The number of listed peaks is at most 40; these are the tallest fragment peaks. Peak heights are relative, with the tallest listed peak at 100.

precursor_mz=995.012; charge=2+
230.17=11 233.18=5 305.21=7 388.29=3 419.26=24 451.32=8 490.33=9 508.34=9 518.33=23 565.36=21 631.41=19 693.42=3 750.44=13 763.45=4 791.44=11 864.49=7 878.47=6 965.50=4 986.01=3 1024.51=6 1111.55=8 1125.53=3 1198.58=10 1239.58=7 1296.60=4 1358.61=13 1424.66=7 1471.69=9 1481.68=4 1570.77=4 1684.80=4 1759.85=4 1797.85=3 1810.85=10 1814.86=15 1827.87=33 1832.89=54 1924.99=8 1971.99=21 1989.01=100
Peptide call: (tmtpro)-NVLC(cam)SSC(cam)NGQGGK(tmtpro) - 99%
Modifications: a TMTpro tag on the N-terminus, carbamidomethylation on C4, carbamidomethylation on C7 and a TMTpro tag on K13
Chemical formula: C68[13C]14H139N21[15N]4O27S2
Calculated monoisotopic mass: 1988.0065 Da
Share of listed intensity explained: 67%
Bond coverage: 12 of 12
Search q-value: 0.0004
Protein: DnaJ homolog subfamily A member 2 (DNAJA2, A0A9F2WKC7)
Position in protein: 140-152
Species: Python bivittatus
Order not shown by the fragments: none
Annotated peaks: 451.32 = y1, 508.34 = y2, 565.36 = y3, 693.42 = y4, 750.44 = y5, 864.49 = y6, 1024.51 = y7, 1111.55 = y8, 1198.58 = y9, 1358.61 = y10, 1471.69 = y11, 1570.77 = y12, 419.26 = b1, 518.33 = b2, 631.41 = b3, 791.44 = b4, 878.47 = b5, 965.50 = b6, 1125.53 = b7, 1239.58 = b8, 1296.60 = b9, 1424.66 = b10, 1481.68 = b11, 490.33 = a2, 763.45 = a4, 986.01 = parent-H2O²⁺, 1989.01 = parent, 305.21 = intact tag

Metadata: The sample material stems from Python bivittatus. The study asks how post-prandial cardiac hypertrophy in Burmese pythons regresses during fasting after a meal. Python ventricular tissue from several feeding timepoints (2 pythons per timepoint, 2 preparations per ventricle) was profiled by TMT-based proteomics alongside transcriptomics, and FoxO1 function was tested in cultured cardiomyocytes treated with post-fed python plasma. Recorded for this sample: material: heart ventricle tissue; mixed: pooled feeding timepoints (TMT multiplex). Digest: trypsin. Recorded on Q Exactive HF-X. These are deconvoluted peaks, so an ion of higher charge, the precursor included, can appear at its 1+ m/z.